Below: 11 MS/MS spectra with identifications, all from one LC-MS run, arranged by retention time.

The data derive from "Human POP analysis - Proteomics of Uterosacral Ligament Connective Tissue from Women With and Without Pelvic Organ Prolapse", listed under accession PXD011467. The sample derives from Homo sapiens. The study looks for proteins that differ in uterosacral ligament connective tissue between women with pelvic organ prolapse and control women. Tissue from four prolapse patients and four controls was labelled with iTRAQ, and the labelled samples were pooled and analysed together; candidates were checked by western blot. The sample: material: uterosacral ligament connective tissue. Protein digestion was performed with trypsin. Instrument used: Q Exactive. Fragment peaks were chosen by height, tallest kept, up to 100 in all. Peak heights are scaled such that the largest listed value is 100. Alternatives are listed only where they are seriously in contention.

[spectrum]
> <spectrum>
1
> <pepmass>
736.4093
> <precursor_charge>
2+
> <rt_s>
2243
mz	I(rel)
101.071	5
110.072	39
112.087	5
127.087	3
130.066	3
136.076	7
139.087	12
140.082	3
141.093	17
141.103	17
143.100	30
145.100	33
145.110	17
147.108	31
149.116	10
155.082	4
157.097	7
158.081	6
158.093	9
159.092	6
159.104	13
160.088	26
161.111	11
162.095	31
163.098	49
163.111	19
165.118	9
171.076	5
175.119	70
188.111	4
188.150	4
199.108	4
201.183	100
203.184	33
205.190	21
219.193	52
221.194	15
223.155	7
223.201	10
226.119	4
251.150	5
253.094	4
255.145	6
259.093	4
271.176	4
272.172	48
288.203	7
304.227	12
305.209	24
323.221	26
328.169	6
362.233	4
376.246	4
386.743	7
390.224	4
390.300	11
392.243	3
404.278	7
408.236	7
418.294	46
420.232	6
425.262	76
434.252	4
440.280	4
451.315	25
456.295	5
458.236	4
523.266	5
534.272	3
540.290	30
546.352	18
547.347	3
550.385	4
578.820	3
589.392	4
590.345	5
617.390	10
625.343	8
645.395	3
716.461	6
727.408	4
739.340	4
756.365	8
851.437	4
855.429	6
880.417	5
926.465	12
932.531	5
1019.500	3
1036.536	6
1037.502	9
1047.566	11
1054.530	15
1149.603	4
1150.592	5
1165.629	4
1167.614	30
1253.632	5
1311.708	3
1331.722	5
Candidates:
1. [+304.2054]-LQAVTDDHIR	99%
Mods: an iTRAQ 8-plex tag on the N-terminus
Calculated mass: 1470.8097 Da
Explained intensity: 33%
Peaks accounted for: 175.119 = y1; 288.203 = y2; 425.262 = y3; 540.290 = y4; 756.365 = y6; 855.429 = y7; 926.465 = y8; 1054.530 = y9; 418.294 = b1; 546.352 = b2; 617.390 = b3; 716.461 = b4; 932.531 = b6; 1047.566 = b7; 158.093 = y1-NH3; 271.176 = y2-NH3; 408.236 = y3-NH3; 523.266 = y4-NH3; 739.340 = y6-NH3; 1037.502 = y9-NH3; 1167.614 = b8-NH3; 390.300 = a1; 589.392 = a3; 727.408 = precursor-H2O++; 101.071 = immonium Q; 110.072 = immonium H; 112.087 = immonium R-NH3

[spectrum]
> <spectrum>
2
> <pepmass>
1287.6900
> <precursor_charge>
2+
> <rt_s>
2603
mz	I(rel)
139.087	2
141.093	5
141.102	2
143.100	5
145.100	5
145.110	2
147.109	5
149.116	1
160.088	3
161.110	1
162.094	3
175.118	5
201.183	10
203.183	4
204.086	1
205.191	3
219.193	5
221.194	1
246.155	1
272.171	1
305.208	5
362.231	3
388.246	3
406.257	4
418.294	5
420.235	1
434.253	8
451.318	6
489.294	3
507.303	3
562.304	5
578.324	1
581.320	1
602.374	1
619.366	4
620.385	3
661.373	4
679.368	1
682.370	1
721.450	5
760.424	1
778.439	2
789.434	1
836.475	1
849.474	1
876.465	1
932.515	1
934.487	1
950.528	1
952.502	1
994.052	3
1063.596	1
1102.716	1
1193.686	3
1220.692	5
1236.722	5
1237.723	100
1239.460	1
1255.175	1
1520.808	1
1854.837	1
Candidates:
1. [+304.2054]-EQVQSC[+57.0215]GPPPELLNGNVK[+304.2054]	90%
Mods: an iTRAQ 8-plex tag on the N-terminus, carbamidomethylation on C6 and an iTRAQ 8-plex tag on K18
Calculated mass: 2573.3733 Da
Explained intensity: 15%
Peaks accounted for: 451.318 = y1; 721.450 = y4; 434.253 = b1; 562.304 = b2; 661.373 = b3; 789.434 = b4; 876.465 = b5; 406.257 = a1; 305.208 = tag ion

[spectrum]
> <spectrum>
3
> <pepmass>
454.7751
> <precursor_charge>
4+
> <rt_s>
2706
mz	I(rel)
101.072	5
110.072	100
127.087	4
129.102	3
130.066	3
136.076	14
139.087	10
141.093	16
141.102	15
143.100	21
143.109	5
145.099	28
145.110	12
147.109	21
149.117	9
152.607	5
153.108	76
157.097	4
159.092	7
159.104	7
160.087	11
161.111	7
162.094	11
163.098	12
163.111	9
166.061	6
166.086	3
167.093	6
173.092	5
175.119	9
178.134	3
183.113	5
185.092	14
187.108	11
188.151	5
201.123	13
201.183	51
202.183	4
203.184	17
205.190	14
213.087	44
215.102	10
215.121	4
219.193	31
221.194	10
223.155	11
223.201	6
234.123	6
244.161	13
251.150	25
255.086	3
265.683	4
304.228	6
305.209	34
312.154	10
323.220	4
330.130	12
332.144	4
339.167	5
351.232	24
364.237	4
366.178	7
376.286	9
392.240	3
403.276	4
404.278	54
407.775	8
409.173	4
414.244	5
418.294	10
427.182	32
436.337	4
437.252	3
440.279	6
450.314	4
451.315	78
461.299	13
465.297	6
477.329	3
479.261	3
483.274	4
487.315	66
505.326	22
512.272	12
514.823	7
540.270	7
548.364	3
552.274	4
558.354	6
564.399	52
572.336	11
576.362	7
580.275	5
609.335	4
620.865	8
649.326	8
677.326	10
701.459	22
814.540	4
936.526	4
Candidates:
1. [+304.2054]-VTAPDVDLHLK[+304.2054]	99%
Mods: an iTRAQ 8-plex tag on the N-terminus and an iTRAQ 8-plex tag on K11
Calculated mass: 1815.0716 Da
Explained intensity: 44%
Peaks accounted for: 451.315 = y1; 564.399 = y2; 701.459 = y3; 351.232 = y3++; 814.540 = y4; 407.775 = y4++; 514.823 = y6++; 572.336 = y7++; 620.865 = y8++; 414.244 = y8+++; 404.278 = b1; 505.326 = b2; 576.362 = b3; 487.315 = b2-H2O; 558.354 = b3-H2O; 376.286 = a1; 477.329 = a2; 548.364 = a3; 312.154 = internal PDV; 330.130 = internal DVD; 366.178 = internal DLH; 427.182 = internal PDVD; 479.261 = internal DLHL; 677.326 = internal PDVDLH; 110.072 = immonium H; 305.209 = tag ion

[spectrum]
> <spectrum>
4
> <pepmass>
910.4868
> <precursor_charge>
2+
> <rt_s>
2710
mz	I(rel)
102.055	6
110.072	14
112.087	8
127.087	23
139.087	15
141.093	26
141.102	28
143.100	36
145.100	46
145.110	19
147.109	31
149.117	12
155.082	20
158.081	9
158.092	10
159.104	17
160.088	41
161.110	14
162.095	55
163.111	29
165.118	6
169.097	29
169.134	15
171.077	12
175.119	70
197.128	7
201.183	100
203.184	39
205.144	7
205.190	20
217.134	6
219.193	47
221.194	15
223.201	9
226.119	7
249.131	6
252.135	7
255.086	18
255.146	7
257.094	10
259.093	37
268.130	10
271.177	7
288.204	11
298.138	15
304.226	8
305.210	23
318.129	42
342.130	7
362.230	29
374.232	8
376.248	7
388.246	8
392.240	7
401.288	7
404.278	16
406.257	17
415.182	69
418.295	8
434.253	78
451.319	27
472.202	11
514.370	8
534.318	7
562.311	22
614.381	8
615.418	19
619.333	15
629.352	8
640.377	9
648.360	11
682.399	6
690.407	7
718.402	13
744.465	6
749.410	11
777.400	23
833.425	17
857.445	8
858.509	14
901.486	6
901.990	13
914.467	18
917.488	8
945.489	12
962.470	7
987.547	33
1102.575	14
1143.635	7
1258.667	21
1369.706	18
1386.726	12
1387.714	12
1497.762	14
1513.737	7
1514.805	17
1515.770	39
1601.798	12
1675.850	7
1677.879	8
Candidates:
1. [+304.2054]-EQGVDENETLLLR	99%
Mods: an iTRAQ 8-plex tag on the N-terminus
Calculated mass: 1818.9630 Da
Explained intensity: 27%
Peaks accounted for: 175.119 = y1; 288.204 = y2; 401.288 = y3; 514.370 = y4; 615.418 = y5; 744.465 = y6; 858.509 = y7; 987.547 = y8; 1102.575 = y9; 1258.667 = y11; 1386.726 = y12; 434.253 = b1; 562.311 = b2; 619.333 = b3; 718.402 = b4; 833.425 = b5; 962.470 = b6; 158.092 = y1-NH3; 271.177 = y2-NH3; 1369.706 = y12-NH3; 1515.770 = b11-NH3; 406.257 = a1; 534.318 = a2; 690.407 = a4; 901.486 = precursor-H2O++; 901.990 = precursor-NH3++; 102.055 = immonium E; 112.087 = immonium R-NH3

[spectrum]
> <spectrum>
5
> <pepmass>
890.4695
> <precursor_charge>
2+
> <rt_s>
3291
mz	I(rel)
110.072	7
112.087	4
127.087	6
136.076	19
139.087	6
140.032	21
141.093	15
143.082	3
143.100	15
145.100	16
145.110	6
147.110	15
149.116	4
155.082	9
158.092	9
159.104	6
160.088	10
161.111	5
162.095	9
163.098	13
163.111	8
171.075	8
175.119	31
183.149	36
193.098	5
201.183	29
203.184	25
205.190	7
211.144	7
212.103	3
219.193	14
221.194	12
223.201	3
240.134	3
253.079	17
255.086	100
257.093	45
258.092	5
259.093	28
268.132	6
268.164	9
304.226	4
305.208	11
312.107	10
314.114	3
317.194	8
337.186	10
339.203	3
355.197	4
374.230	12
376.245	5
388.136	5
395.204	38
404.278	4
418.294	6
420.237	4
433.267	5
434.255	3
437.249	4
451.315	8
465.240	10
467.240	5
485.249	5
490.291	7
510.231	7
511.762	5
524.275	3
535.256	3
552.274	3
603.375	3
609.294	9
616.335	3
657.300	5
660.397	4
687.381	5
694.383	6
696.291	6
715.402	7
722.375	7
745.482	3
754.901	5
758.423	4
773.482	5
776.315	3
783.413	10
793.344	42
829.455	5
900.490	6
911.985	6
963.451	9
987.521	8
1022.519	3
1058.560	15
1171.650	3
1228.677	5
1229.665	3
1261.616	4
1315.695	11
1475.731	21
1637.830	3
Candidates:
1. [+304.2054]-C[+57.0215]SGIASAAAAAVEAAR	90%
Mods: an iTRAQ 8-plex tag on the N-terminus and carbamidomethylation on C1
Calculated mass: 1778.9252 Da
Explained intensity: 16%
Peaks accounted for: 175.119 = y1; 317.194 = y3; 616.335 = y6; 687.381 = y7; 758.423 = y8; 829.455 = y9; 900.490 = y10; 987.521 = y11; 1058.560 = y12; 1171.650 = y13; 1228.677 = y14; 1315.695 = y15; 465.240 = b1; 552.274 = b2; 609.294 = b3; 722.375 = b4; 1022.519 = b8; 158.092 = y1-NH3; 437.249 = a1; 524.275 = a2; 694.383 = a4; 112.087 = immonium R-NH3

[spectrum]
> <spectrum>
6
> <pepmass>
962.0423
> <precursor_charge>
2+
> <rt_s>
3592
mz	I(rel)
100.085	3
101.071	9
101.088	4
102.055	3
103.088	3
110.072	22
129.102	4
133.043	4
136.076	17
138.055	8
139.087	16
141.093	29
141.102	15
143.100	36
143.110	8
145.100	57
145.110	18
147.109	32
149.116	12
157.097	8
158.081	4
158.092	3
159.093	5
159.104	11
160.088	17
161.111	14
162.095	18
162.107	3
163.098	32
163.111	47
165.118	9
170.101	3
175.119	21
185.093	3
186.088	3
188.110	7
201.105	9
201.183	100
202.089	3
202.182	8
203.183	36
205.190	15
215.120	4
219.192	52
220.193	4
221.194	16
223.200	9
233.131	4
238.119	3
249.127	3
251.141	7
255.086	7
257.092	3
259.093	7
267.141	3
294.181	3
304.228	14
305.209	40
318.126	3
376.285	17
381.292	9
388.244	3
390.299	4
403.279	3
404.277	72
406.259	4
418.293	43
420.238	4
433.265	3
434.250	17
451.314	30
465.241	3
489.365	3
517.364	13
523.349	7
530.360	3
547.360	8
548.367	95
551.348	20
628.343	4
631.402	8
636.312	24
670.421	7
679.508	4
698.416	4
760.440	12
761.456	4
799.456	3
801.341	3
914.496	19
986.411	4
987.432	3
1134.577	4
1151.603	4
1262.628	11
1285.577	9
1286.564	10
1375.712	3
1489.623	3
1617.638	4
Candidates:
1. [+304.2054]-VFFTDYGQIPK[+304.2054]	99%
Mods: an iTRAQ 8-plex tag on the N-terminus and an iTRAQ 8-plex tag on K11
Calculated mass: 1922.0763 Da
Explained intensity: 26%
Peaks accounted for: 451.314 = y1; 548.367 = y2; 404.277 = b1; 551.348 = b2; 698.416 = b3; 799.456 = b4; 914.496 = b5; 1134.577 = b7; 1262.628 = b8; 1375.712 = b9; 530.360 = y2-H2O; 376.285 = a1; 523.349 = a2; 670.421 = a3; 101.071 = immonium Q; 136.076 = immonium Y; 305.209 = tag ion

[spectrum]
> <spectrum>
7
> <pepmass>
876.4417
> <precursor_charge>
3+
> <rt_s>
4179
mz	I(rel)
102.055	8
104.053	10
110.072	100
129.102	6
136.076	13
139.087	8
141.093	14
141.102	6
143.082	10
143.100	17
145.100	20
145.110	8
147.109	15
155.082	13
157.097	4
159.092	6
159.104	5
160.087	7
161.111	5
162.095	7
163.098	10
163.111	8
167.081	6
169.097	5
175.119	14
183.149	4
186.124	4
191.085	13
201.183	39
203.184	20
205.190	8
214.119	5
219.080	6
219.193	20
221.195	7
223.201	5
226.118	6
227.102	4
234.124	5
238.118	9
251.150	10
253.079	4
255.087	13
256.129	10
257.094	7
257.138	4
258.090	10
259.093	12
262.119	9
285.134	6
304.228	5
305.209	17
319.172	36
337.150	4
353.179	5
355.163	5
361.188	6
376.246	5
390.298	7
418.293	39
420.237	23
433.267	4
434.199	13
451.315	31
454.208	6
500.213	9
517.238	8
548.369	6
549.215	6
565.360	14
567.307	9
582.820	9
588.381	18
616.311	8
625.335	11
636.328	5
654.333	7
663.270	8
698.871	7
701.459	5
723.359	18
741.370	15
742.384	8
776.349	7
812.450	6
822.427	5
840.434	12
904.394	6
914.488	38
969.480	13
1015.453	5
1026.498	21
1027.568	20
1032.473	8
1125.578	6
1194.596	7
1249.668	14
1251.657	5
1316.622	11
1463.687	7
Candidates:
1. [+304.2054]-IFFSDIHFGNIQQINDDGSR	99%
Mods: an iTRAQ 8-plex tag on the N-terminus
Calculated mass: 2626.3083 Da
Explained intensity: 30%
Peaks accounted for: 175.119 = y1; 319.172 = y3; 160.087 = y3++; 434.199 = y4; 663.270 = y6; 776.349 = y7; 1032.473 = y9; 1316.622 = y12; 1463.687 = y13; 418.293 = b1; 565.360 = b2; 914.488 = b5; 1027.568 = b6; 582.820 = b7++; 1015.453 = y9-NH3; 390.298 = a1; 110.072 = immonium H

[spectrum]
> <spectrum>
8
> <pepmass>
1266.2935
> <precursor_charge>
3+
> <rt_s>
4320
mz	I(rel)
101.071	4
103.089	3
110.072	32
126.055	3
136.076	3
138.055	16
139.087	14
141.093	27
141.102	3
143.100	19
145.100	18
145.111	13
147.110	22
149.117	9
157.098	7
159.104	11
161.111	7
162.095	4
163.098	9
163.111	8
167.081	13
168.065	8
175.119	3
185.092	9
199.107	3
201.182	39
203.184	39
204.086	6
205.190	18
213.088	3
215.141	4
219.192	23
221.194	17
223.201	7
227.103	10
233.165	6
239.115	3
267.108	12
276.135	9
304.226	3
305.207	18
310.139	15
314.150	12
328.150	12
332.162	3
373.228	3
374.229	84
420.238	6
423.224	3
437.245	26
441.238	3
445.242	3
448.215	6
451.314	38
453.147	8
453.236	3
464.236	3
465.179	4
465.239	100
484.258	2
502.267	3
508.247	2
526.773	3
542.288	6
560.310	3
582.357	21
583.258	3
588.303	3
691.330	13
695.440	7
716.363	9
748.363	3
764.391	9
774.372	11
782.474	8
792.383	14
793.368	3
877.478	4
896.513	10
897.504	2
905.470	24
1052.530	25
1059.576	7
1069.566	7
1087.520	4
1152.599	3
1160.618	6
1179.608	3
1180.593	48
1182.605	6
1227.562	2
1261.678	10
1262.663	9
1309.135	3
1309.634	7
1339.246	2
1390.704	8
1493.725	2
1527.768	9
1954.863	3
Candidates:
1. [+304.2054]-C[+57.0215]PETLFQPSFIGMESAGIHETTYNSIMK[+304.2054]	99%
Mods: an iTRAQ 8-plex tag on the N-terminus, carbamidomethylation on C1 and an iTRAQ 8-plex tag on K28
Calculated mass: 3795.8772 Da
Explained intensity: 44%
Peaks accounted for: 451.314 = y1; 582.357 = y2; 695.440 = y3; 782.474 = y4; 896.513 = y5; 1059.576 = y6; 1160.618 = y7; 1261.678 = y8; 1390.704 = y9; 1527.768 = y10; 764.391 = y10++; 1309.135 = y21++; 465.239 = b1; 691.330 = b3; 792.383 = b4; 905.470 = b5; 1052.530 = b6; 1180.593 = b7; 774.372 = b4-H2O; 1493.725 = b10-H2O; 437.245 = a1; 1152.599 = a7; 310.139 = internal PET-H2O; 314.150 = internal PSF-H2O; 328.150 = internal PET; 332.162 = internal PSF; 445.242 = internal PSFI; 502.267 = internal PSFIG; 588.303 = internal PETLF; 716.363 = internal PETLFQ; 101.071 = immonium Q; 110.072 = immonium H; 136.076 = immonium Y; 1309.634 = y21++ M+1

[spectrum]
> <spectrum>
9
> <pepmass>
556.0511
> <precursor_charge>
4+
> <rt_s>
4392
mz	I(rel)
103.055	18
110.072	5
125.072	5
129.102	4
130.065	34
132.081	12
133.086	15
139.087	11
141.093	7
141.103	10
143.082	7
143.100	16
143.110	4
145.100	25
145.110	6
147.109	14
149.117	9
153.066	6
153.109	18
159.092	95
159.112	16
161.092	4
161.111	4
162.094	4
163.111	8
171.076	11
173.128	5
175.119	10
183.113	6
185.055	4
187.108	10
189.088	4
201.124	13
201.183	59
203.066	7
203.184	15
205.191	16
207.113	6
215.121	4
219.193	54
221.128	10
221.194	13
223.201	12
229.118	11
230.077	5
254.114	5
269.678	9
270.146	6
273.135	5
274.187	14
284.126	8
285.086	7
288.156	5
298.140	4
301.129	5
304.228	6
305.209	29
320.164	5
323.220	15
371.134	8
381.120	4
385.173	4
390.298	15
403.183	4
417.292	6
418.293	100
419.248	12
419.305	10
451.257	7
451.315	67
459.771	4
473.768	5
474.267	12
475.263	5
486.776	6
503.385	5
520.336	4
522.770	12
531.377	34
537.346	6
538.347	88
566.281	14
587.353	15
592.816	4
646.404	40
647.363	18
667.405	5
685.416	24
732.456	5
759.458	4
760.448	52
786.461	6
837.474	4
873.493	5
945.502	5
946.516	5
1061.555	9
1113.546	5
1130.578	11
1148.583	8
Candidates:
1. [+304.2054]-LLDNWDSVTSTFSK[+304.2054]	99%
Mods: an iTRAQ 8-plex tag on the N-terminus and an iTRAQ 8-plex tag on K14
Calculated mass: 2220.1888 Da
Explained intensity: 52%
Peaks accounted for: 451.315 = y1; 538.347 = y2; 269.678 = y2++; 685.416 = y3; 786.461 = y4; 873.493 = y5; 418.293 = b1; 531.377 = b2; 646.404 = b3; 760.448 = b4; 946.516 = b5; 1061.555 = b6; 1148.583 = b7; 520.336 = y2-H2O; 667.405 = y3-H2O; 1130.578 = b7-H2O; 390.298 = a1; 503.385 = a2; 732.456 = a4; 159.112 = internal SV-CO; 161.092 = internal TS-CO; 171.076 = internal TS-H2O; 173.128 = internal VT-CO; 183.113 = internal VT-H2O; 185.055 = internal DS-H2O; 187.108 = internal SV; 189.088 = internal TS; 201.124 = internal VT; 203.066 = internal DS; 229.118 = internal LD; 230.077 = internal DN; 270.146 = internal SVT-H2O; 273.135 = internal NW-CO; 288.156 = internal SVT; 301.129 = internal NW; 403.183 = internal DSVT; 159.092 = immonium W; 305.209 = tag ion

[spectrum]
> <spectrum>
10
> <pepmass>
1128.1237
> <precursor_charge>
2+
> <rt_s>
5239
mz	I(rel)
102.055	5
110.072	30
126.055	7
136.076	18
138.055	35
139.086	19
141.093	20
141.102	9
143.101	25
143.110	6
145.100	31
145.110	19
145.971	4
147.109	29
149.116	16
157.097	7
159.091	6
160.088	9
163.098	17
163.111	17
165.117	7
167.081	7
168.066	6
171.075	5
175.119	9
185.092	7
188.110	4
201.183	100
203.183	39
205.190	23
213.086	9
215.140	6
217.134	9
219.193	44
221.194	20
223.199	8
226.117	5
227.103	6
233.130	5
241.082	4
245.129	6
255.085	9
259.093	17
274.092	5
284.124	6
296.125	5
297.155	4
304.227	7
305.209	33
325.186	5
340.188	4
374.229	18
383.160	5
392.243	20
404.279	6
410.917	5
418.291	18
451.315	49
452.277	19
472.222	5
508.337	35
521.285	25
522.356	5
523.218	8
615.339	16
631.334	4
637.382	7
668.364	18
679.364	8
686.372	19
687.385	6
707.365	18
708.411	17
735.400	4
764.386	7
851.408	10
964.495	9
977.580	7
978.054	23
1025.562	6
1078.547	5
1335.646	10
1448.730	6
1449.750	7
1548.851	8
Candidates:
1. [+304.2054]-SEWGSLLEELVAEGK[+304.2054]	99%
Mods: an iTRAQ 8-plex tag on the N-terminus and an iTRAQ 8-plex tag on K15
Calculated mass: 2254.2306 Da
Explained intensity: 23%
Peaks accounted for: 451.315 = y1; 508.337 = y2; 637.382 = y3; 708.411 = y4; 1548.851 = y12; 392.243 = b1; 521.285 = b2; 707.365 = b3; 764.386 = b4; 851.408 = b5; 964.495 = b6; 1335.646 = b9; 1448.730 = b10; 679.364 = a3; 102.055 = immonium E; 159.091 = immonium W; 305.209 = tag ion

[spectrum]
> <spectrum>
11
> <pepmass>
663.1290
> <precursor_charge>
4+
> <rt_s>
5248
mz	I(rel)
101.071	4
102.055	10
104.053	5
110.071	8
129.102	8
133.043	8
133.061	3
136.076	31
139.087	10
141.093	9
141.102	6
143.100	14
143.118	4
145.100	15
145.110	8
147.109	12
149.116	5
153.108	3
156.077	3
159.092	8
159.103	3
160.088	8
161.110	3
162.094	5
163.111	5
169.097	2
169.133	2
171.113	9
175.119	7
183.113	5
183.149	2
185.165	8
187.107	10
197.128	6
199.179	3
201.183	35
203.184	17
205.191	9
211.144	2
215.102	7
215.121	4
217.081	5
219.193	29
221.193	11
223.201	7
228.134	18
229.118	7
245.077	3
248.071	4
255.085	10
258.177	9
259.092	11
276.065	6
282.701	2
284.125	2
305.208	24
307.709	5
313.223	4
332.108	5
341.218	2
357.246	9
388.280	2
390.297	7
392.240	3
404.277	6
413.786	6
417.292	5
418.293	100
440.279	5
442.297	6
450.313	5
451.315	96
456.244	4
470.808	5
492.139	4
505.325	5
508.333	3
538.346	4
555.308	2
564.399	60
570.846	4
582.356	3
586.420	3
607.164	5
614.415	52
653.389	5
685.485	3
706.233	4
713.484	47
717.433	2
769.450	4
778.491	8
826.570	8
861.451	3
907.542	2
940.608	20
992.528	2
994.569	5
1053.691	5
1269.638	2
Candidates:
1. [+304.2054]-LPVVIGGLLDVDC[+57.0215]SEDVIK[+304.2054]	99%
Mods: an iTRAQ 8-plex tag on the N-terminus, carbamidomethylation on C13 and an iTRAQ 8-plex tag on K19
Calculated mass: 2648.4920 Da
Explained intensity: 54%
Peaks accounted for: 451.315 = y1; 564.399 = y2; 282.701 = y2++; 778.491 = y4; 907.542 = y5; 994.569 = y6; 1269.638 = y8; 418.293 = b1; 614.415 = b3; 713.484 = b4; 826.570 = b5; 940.608 = b7; 1053.691 = b8; 390.297 = a1; 586.420 = a3; 685.485 = a4; 143.118 = internal IG-CO; 169.133 = internal PV-CO; 171.113 = internal IG; 187.107 = internal DV-CO; 197.128 = internal PV; 215.102 = internal DV; 217.081 = internal SE; 228.134 = internal IGG; 229.118 = internal LD; 245.077 = internal ED; 276.065 = internal DC[+57.0215]; 332.108 = internal SED; 341.218 = internal IGGL; 492.139 = internal DC[+57.0215]SE; 102.055 = immonium E; 133.043 = immonium C(cam); 305.208 = tag ion